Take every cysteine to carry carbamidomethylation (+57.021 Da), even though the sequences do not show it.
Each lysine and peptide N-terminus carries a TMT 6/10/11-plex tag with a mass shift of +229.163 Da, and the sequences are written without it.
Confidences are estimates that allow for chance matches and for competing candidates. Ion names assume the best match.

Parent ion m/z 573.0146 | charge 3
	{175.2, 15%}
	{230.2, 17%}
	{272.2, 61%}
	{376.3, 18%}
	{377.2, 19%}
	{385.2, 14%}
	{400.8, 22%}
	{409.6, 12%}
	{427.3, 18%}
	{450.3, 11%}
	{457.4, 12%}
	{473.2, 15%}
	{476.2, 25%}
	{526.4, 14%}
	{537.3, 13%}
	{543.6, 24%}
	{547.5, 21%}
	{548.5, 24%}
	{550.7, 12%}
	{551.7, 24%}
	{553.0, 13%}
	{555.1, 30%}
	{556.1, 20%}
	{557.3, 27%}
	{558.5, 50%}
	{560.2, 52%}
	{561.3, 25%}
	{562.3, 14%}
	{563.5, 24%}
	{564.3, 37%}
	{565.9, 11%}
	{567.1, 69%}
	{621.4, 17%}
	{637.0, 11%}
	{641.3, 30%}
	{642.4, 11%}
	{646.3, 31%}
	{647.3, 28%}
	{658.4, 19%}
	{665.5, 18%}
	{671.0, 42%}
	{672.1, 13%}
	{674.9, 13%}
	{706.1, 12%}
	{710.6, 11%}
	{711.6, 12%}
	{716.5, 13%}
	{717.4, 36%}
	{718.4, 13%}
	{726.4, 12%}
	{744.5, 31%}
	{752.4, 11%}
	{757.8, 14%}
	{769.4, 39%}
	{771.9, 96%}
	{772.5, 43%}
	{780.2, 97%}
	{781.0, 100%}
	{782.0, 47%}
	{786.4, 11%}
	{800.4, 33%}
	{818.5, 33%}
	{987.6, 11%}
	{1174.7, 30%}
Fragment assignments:
m/z 175.2: y1
m/z 272.2: y4^2
m/z 377.2: b1
m/z 400.8: b6-18^2
m/z 450.3: y7^2
m/z 457.4: b7-18^2
m/z 476.2: b2
m/z 557.3: b3-18
m/z 567.1: prec-18^3
m/z 621.4: y11^2
m/z 646.3: b4
m/z 658.4: y5
m/z 671.0: y12^2
m/z 717.4: b5
m/z 718.4: b5 isotope
m/z 771.9: b12^2
m/z 786.4: y6
m/z 818.5: b6
m/z 1174.7: b9
Best match: FVVAATLQDVIRR, probability 99%
Modified residues: only the fixed ones
Precursor error: -1.7 ppm
Explained intensity: 35%
Organism: Rattus norvegicus
Precursor neutral mass: 1716.022 Da
Termini: one end was not made by the enzyme

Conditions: This one is from Rattus norvegicus. Conditions of this sample: strain: Han Wistar (RjHan:WI); time: 12 weeks on diet; diet: CDAA and CSAA animals mixed in one TMT plex. The protein sample was treated with trypsin for digestion. The peptide ions were fragmented by CID; the mass spectrometer was Orbitrap Fusion Lumos. Fragment masses are of low resolution, good to about 0.5 m/z.